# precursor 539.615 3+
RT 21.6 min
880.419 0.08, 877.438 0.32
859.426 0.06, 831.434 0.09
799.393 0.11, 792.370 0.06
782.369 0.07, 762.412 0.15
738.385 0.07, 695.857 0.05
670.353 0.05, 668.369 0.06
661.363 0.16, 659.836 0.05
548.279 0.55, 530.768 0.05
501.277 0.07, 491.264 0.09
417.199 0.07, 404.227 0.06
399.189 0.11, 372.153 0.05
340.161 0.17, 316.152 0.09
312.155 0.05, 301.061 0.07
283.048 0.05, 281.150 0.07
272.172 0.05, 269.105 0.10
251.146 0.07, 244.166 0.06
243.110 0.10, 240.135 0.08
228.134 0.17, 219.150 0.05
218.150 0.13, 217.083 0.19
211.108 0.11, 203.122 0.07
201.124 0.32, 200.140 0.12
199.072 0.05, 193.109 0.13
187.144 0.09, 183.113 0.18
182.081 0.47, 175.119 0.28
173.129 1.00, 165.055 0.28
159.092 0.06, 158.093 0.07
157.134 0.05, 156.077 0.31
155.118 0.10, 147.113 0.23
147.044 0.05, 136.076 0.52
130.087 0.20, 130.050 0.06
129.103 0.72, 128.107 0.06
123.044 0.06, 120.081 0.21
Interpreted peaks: 147.113 y(1) +K, 218.150 y(2) +A, 668.369 y(6), 831.434 y(7) +Y, 659.836 y(11)++, 228.134 b(2) +LN, 129.103 y(1)-H2O, 130.087 y(1)-NH3, 201.124 y(2)-NH3, 211.108 b(2)-NH3, 200.140 a(2), 136.076 immonium Y
Best candidate: LNATEEKYHEALAK (0.90)
Mods: none | Monoisotopic mass: 1615.8206 Da | Intensity explained: 28% | Bonds covered: 6 of 13 | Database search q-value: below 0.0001 | From protein: Superoxide dismutase [Mn], mitochondrial (Sod2, P09671) | Protein positions: 62-75 | Specificity: one end was not made by the enzyme | Residues whose order the peaks leave open: L1-N2, T4-K7, H9-L12

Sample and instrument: The origin of the sample is Mus musculus. The sample: material: kidney mitochondrial membranes; genotype: Ndufs4 knockout (-/-); health: Leigh syndrome model; time: age 4-5 weeks. Protein digestion was performed with trypsin. Mass spectrometer Q Exactive HF, fragmentation HCD.